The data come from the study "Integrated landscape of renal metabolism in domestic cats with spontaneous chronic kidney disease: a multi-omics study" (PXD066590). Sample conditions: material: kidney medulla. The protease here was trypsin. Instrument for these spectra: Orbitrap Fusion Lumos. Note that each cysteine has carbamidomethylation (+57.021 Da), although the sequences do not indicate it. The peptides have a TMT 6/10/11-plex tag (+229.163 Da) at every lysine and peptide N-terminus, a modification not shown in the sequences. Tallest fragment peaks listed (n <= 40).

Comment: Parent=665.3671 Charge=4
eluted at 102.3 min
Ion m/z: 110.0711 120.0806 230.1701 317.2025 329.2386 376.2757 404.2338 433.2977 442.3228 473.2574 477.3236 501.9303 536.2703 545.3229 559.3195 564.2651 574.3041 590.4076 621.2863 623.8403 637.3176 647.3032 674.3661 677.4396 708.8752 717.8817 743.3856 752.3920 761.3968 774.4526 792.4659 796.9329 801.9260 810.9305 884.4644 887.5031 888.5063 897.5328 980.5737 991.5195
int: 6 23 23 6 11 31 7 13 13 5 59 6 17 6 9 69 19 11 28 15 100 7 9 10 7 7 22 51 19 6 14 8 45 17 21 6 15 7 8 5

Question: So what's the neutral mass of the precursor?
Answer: It is 2657.439 Da, since (m/z − 1.00728) × 4 gives that value.

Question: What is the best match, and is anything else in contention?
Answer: LVSNHSLHETSSVFVDSLTK
Probability: 0.99

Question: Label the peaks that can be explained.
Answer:
- 110.0711: immonium H
- 120.0806: immonium F
- 230.1701: whole tag
- 376.2757: y1
- 442.3228: b2
- 477.3236: y2
- 559.3195: b8^2+
- 590.4076: y3
- 623.8403: b9^2+
- 674.3661: b10^2+
- 677.4396: y4
- 708.8752: b11-H2O^2+
- 717.8817: b11^2+
- 752.3920: b12-H2O^2+
- 761.3968: b12^2+
- 774.4526: y5-H2O
- 792.4659: y5
- 801.9260: b13-H2O^2+
- 810.9305: b13^2+
- 884.4644: b14^2+
- 980.5737: b7
- 991.5195: b16^2+

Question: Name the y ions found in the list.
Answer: y1, y2, y3, y4 and y5.

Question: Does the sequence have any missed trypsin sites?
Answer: None were missed.

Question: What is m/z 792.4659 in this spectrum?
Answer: Ion y5 is the peak at m/z 792.4659: the last 5 residues (DSLTK), charge 1+.